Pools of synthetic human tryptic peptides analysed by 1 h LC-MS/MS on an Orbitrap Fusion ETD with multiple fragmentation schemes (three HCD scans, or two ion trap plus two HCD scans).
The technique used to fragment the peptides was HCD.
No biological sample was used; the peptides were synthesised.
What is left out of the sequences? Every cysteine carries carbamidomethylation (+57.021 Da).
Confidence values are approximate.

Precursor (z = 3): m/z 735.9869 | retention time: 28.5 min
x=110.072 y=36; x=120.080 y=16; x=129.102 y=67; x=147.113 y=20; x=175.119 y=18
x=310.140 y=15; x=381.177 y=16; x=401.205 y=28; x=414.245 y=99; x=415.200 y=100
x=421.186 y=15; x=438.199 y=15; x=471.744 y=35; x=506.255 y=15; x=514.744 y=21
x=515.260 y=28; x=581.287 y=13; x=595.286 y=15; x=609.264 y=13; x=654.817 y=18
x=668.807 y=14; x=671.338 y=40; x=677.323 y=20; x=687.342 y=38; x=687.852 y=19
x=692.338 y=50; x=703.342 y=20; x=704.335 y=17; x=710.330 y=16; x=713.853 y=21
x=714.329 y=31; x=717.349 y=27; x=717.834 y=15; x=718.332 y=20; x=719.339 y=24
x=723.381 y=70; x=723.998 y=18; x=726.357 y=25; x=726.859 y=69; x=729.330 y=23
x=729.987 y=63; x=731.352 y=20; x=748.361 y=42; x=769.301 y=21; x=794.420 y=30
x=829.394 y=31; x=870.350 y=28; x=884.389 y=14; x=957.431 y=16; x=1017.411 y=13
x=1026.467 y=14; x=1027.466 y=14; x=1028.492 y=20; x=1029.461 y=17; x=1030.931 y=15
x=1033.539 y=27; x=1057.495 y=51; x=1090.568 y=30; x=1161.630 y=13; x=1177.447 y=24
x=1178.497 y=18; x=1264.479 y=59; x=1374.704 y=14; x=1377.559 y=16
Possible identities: {"ARDSVYHLSCFTCSTCNK": "near certain"}
Modified residues: only the fixed ones; Explained intensity: 40%; Cleavages seen: 10 of 17; Observed mass: 2204.939 Da; Order not fixed by the main ion series: A1-Y6, S14-T15, C16-N17
Annotated peaks:
- 110.072: H immonium
- 120.080: F immonium
- 129.102: y1-H2O
- 147.113: y1
- 415.200: b7(2+)
- 421.186: y3
- 471.744: b8(2+)
- 506.255: b9-H2O(2+)
- 515.260: b9(2+)
- 609.264: y5
- 668.807: b11(2+)
- 692.338: b6
- 710.330: b12-H2O(2+)
- 719.339: b12(2+)
- 729.987: precursor-H2O(3+)
- 769.301: y6
- 829.394: b7
- 870.350: y7
- 884.389: b15-H2O(2+)
- 1017.411: y8
- 1177.447: y9
- 1264.479: y10
- 1377.559: y11